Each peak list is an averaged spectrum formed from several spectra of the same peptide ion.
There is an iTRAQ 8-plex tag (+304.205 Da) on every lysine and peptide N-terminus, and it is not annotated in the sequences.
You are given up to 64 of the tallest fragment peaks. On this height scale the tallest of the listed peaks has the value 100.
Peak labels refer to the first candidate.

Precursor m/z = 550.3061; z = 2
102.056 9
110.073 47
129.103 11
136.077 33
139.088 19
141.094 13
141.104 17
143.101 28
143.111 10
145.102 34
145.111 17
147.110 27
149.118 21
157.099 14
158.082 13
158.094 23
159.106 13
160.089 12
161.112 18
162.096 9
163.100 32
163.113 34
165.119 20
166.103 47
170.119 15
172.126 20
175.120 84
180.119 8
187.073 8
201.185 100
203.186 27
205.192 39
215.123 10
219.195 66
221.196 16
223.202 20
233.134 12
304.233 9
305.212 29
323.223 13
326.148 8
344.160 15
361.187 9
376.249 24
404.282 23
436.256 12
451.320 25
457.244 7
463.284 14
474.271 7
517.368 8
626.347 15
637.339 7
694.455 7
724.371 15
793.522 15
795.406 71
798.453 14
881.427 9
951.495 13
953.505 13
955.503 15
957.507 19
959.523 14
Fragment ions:
y1	175.120
y3	361.187
y4	474.271
y5	637.339
y6	724.371
b1	376.249
b2	463.284
b3	626.347
y1-NH3	158.094
y3-NH3	344.160
y4-NH3	457.244
Imm-E	102.056
Imm-Y	136.077
cleaved tag	305.212
Candidate: ASYLGER
Certainty: near certain
Elemental formula: C41[13C]7H78N13[15N]O15; Calculated mass: 1098.5976 Da; Matched intensity: 21%; Source protein: PEP-dependent dihydroxyacetone kinase, ADP-binding subunit DhaL (dhaL, P76014); Order not shown by the fragments: G5-E6

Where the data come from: The origin of the sample is Escherichia coli. Peptide fragmentation: HCD.